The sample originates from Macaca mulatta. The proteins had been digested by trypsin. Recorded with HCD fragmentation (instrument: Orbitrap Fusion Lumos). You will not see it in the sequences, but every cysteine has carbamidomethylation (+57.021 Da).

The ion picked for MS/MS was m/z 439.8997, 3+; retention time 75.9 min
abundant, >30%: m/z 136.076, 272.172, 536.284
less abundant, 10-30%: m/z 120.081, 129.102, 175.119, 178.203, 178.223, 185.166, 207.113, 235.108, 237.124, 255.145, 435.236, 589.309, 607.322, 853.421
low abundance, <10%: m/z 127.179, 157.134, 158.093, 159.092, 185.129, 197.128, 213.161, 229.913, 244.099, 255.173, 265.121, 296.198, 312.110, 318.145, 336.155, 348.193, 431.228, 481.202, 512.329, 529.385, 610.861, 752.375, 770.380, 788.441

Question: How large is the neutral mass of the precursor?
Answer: 1316.677 Da [(m/z − 1.00728) × 3].

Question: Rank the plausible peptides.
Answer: YALVTYATYPR
Match confidence: 0.99

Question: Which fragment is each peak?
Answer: 175.119: y1, 272.172: y2, 435.236: y3, 536.284: y4, 607.322: y5, 770.380: y6, 235.108: b2, 348.193: b3, 158.093: y1-17, 255.145: y2-17, 589.309: y5-18, 752.375: y6-18, 853.421: y7-18, 207.113: a2, 157.134: int. AL-28, 185.129: int. AL, 185.166: int. LV-28, 213.161: int. LV, 237.124: int. TY-28, 265.121: int. TY, 318.145: int. TYA-18, 336.155: int. TYA, 136.076: immonium Y